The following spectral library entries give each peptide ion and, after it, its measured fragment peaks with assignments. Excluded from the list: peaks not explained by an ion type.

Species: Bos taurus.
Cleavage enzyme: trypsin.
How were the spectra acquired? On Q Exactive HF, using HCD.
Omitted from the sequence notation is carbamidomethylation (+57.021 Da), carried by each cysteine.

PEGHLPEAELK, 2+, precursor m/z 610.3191
> 110.07: 437 = imm. H
> 129.10: 348 = y1-H2O+
> 130.09: 112 = y1-NH3+
> 147.11: 389 = y1+
> 199.11: 242 = a2+
> 227.10: 246 = b2+
> 260.20: 287 = y2+
> 284.12: 92 = b3+
> 298.14: 81 = internal PEA
> 308.17: 121 = internal GHL
> 324.13: 72 = internal EGH
> 393.19: 183 = a4+
> 416.21: 93 = b8++
> 421.18: 277 = b4+
> 460.27: 177 = y4+
> 480.72: 91 = b9++
> 497.27: 115 = y9++
> 506.27: 294 = a5+
> 534.27: 484 = b5+
> 540.27: 143 = internal PEAEL
> 561.79: 104 = y10++
> 601.31: 63 = precursor-H2O++
> 686.37: 1000 = y6+
> 799.46: 331 = y7+
> 831.40: 104 = b8+
> 936.51: 65 = y8+
> 960.44: 280 = b9+
> 993.53: 191 = y9+
> 1122.59: 72 = y10+
Estimated confidence: 99%